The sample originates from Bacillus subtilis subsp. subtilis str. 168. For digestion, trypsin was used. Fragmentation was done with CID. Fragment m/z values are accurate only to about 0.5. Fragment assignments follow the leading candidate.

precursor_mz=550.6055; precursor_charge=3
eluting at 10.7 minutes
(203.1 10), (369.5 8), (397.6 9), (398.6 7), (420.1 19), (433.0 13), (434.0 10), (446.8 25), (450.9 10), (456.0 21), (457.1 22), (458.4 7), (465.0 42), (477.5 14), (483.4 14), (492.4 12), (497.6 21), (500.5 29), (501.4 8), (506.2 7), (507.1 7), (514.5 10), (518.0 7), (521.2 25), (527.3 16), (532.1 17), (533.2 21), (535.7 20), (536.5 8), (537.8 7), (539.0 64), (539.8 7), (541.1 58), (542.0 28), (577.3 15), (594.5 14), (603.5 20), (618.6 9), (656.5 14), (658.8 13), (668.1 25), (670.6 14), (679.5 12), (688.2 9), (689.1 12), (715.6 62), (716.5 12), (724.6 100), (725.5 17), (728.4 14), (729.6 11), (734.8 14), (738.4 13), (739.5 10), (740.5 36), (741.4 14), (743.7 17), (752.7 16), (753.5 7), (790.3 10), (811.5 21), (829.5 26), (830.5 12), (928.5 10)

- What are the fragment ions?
  y5 = 577.3, y6 = 740.5, y7 = 811.5, y10(2+) = 603.5, y11(2+) = 668.1, y12(2+) = 724.6, b2 = 203.1, b6 = 738.4, b6(2+) = 369.5, b8(2+) = 456.0, b13(2+) = 752.7, y12-18(2+) = 715.6, y6+i = 741.4

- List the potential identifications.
  AMLERHTAYTNSQK - almost certain, 99%

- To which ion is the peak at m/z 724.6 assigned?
  The ion y12(2+) accounts for m/z 724.6: the last 12 residues (LERHTAYTNSQK), charge 2+.

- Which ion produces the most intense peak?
  At m/z 724.6 the ion is y12(2+), which denotes the last 12 residues (LERHTAYTNSQK), charge 2+.

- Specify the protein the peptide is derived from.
  Glutamate synthase [NADPH] large chain (gltA, P39812), residues 1438 to 1451.